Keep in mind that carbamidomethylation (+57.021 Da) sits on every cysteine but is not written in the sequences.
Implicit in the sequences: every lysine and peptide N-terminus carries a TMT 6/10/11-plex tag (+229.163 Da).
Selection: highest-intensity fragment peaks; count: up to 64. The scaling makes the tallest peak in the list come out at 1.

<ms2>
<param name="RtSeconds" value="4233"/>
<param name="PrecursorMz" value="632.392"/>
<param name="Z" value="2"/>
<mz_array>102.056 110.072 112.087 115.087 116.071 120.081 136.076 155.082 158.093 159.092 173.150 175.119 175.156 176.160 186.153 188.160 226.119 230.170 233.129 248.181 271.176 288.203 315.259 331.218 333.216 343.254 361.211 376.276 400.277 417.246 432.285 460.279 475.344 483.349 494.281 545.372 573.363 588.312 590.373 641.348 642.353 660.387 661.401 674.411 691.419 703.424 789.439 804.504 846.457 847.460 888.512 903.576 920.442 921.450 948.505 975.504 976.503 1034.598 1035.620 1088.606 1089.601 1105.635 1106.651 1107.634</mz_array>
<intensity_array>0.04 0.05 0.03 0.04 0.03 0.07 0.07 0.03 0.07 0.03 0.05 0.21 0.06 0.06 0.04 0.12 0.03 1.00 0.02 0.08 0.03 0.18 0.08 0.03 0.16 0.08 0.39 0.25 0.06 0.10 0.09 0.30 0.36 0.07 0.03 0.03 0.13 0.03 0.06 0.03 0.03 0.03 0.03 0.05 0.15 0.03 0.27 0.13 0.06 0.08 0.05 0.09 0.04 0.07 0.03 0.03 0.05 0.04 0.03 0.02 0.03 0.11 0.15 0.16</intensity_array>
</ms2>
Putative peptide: MVITDVK (almost certain)
Modifications: only the fixed ones
Backbone bonds with an ion: 6 of 6
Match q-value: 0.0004
Organism: Felis catus
Peptide ends: one end was not made by the enzyme
Order not fixed by the main ion series: none
Peak identities:
376.276 → y1
475.344 → y2
590.373 → y3
691.419 → y4
804.504 → y5
903.576 → y6
361.211 → b1
460.279 → b2
573.363 → b3
674.411 → b4
789.439 → b5
888.512 → b6
333.216 → a1
432.285 → a2
545.372 → a3
230.170 → tag ion

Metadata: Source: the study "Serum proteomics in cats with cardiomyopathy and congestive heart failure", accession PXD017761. The biological source of the sample is Felis catus. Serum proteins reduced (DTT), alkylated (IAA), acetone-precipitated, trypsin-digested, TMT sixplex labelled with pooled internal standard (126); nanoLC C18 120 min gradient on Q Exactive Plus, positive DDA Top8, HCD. Conditions of this sample: material: serum. Enzymatic digestion was performed using trypsin.